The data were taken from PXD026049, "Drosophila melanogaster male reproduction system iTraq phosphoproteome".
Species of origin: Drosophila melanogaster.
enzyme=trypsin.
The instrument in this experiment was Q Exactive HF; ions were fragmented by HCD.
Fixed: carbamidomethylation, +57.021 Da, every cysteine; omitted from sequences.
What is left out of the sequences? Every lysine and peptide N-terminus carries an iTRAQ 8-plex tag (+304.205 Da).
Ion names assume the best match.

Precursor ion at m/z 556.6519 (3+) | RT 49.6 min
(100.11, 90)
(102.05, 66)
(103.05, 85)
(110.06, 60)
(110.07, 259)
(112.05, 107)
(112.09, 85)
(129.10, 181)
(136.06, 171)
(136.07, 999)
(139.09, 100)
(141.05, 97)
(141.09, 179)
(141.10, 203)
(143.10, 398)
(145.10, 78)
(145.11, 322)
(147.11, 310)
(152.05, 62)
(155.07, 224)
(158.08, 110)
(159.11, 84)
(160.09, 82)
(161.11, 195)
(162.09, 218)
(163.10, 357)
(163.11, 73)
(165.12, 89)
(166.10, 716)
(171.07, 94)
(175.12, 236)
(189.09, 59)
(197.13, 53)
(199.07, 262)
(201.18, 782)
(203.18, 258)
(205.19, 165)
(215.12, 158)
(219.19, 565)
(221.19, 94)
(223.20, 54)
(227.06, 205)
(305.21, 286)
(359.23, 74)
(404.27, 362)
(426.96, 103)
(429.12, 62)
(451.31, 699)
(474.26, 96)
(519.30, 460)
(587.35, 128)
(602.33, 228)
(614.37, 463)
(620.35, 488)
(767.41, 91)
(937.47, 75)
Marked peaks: y1 = 451.31, y2 = 614.37, b1 = 404.27, b2 = 519.30, b3 = 620.35, b4 = 767.41, b3-H2O = 602.33, b6-H2O = 937.47, immonium Y = 136.07, whole tag = 305.21
Best candidate: VDTFTSVYK (prob. 99%)
Modified residues: only the fixed ones | Molecular formula: C63[13C]14H122N16[15N]2O22 | Precursor error: -3.2 ppm | Bond coverage: 6 of 8 | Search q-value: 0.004 | Protein: Small ribosomal subunit protein eS7 (RpS7, Q9VA91) | Residues: 168-176 | Order not shown by the fragments: T5-V7